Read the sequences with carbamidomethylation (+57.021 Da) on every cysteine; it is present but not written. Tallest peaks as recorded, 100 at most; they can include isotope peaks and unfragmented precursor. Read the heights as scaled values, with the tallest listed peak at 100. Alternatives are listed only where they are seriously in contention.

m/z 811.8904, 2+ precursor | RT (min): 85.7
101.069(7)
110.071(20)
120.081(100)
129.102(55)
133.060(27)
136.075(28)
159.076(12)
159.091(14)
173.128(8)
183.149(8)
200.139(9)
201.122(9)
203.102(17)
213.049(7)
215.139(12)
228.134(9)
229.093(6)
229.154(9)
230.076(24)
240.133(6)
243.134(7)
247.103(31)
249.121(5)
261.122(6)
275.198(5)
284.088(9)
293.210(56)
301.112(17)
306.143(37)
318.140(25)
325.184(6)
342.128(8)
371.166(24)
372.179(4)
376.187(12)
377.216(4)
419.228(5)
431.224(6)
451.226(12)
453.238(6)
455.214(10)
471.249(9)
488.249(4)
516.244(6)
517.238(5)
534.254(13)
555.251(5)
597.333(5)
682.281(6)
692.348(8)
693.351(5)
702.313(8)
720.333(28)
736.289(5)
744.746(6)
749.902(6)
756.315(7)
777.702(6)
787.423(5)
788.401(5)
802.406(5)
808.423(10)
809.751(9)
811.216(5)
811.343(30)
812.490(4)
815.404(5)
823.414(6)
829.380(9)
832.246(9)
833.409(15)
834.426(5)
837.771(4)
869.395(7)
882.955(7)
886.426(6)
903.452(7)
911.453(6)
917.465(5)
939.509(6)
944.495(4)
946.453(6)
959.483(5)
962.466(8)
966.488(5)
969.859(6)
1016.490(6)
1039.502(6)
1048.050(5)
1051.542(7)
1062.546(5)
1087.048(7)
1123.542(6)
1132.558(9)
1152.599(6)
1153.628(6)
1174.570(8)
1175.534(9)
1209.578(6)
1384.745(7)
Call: SAFIDWIEETIANN
Est. probability: 0.99
Mods: none | Monoisotopic mass: 1621.7624 Da | Precursor mass error: +2.4 ppm | Share of listed intensity explained: 36% | Bonds covered: 11 of 13 | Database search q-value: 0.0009
Peaks accounted for:
imm. F 120.081
y1+ 133.060
b2+ 159.076
imm. W 159.091
y2-H2O+ 229.093
y2-NH3+ 230.076
y2+ 247.103
y3-NH3+ 301.112
b3+ 306.143
y3+ 318.140
internal-IEE 372.179
internal-FID 376.187
b4+ 419.228
y4+ 431.224
b5-H2O+ 516.244
b5+ 534.254
b6+ 720.333
b7-H2O+ 815.404
b7+ 833.409
b8+ 962.466

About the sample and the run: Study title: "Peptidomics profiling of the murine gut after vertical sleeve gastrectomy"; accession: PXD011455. The sample was obtained from Mus musculus. The samples were not digested with a protease. Instrument of acquisition: Q Exactive.